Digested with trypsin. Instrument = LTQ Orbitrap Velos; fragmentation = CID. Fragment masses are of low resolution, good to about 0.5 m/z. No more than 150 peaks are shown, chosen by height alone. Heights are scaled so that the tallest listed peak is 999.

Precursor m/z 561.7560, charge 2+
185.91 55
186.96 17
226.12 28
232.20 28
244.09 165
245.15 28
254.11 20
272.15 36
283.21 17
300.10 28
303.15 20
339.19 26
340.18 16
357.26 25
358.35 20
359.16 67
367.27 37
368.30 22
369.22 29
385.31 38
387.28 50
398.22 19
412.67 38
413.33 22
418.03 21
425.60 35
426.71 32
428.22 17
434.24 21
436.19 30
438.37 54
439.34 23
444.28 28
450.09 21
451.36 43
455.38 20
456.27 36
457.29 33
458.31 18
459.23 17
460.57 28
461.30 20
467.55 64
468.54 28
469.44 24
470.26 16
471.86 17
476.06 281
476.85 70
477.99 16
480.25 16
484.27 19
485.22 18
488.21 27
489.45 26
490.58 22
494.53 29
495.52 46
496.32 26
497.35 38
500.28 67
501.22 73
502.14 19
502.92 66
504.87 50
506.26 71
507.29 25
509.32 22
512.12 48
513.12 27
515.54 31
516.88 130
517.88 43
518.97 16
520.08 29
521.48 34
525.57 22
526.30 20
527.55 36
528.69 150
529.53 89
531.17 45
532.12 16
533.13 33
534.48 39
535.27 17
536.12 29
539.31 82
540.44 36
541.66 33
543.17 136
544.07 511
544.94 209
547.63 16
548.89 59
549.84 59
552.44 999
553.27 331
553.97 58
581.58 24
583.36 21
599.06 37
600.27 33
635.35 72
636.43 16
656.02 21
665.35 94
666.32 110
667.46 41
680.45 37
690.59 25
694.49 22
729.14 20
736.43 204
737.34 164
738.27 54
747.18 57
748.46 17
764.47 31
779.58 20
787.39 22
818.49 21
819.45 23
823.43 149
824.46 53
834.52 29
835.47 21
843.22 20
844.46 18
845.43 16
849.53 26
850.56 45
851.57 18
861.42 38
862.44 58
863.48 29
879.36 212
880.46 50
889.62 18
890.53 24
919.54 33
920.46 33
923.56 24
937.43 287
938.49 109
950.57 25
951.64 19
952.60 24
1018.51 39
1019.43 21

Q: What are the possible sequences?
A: NANSTEFDPK (prob. 99%)

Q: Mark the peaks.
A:
m/z 552.44: parent-H2O²⁺
m/z 937.43: y8
m/z 879.36: b8
m/z 736.43: y6
m/z 244.09: y2
m/z 823.43: y7
m/z 938.49: y8 iso1
m/z 635.35: y5
m/z 506.26: y4
m/z 824.46: y7 iso1
m/z 880.46: b8 iso1
m/z 272.15: a3
m/z 300.10: b3
m/z 226.12: y2-H2O
m/z 507.29: y4 iso1
m/z 636.43: y5 iso1

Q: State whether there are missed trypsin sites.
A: The peptide contains none.